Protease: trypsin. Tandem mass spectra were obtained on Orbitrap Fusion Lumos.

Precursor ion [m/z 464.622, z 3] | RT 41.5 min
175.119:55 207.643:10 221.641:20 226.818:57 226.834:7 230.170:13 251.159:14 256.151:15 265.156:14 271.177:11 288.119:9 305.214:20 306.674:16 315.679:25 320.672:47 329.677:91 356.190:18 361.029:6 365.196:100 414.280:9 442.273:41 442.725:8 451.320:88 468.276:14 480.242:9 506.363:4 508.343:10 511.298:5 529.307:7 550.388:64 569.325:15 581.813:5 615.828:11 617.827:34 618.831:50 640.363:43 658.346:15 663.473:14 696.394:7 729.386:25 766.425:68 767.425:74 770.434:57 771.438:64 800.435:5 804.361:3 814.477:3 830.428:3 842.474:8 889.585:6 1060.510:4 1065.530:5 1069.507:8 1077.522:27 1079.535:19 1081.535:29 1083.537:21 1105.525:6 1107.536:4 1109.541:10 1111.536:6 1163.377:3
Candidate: (+304.21)-HSEALVK(+304.21) (0.99)
Calculated monoisotopic mass: 1390.8429 Da | Bond coverage: 6 of 6 | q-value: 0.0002
Explained peaks:
221.641 b_1++
256.151 b_2-H2O++
265.156 b_2++
288.119 int(SEA)
305.214 whole tag
320.672 b_3-H2O++
329.677 b_3++
356.190 b_4-H2O++
365.196 b_4++
414.280 a_1
442.273 b_1
451.320 y_1
511.298 b_2-H2O
529.307 b_2
550.388 y_2
658.346 b_3
663.473 y_3
729.386 b_4
814.477 a_5
842.474 b_5